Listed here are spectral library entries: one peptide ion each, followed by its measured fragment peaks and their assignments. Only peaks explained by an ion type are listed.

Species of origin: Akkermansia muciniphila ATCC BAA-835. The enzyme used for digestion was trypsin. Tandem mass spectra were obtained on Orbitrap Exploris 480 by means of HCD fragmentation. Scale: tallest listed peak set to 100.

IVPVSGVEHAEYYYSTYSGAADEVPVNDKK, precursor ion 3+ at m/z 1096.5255
-----
	peak 700.399 100 y6
	peak 1025.817 52 y28^3+
	peak 185.165 46 a2
	peak 136.076 32 imm. Y
	peak 1329.666 28 y13
	peak 1538.218 27 y28^2+
	peak 1242.635 25 y12
	peak 1114.574 24 y10
	peak 1043.538 22 y9
	peak 213.160 20 b2
	peak 169.134 14 internal VP-CO
	peak 799.471 14 y7
	peak 928.518 14 y8
	peak 554.292 12 internal PVNDK
	peak 1185.603 11 y11
	peak 1396.640 11 y25^2+
	peak 275.208 11 y2
	peak 504.278 11 y4
	peak 197.129 11 internal VP
	peak 665.337 9 y13^2+
	peak 1440.160 9 y26^2+
	peak 284.161 9 internal PVS
	peak 426.199 8 internal PVND
	peak 1492.734 8 y14
	peak 129.102 7 y1-H2O
	peak 621.821 7 y12^2+
	peak 746.867 7 y14^2+
	peak 1444.712 6 b13
	peak 1281.649 5 b12
	peak 683.375 5 y6-NH3
	peak 840.905 5 y16^2+
	peak 440.252 5 internal PVSGV
	peak 1118.587 5 b11
-----
Estimated confidence: fairly high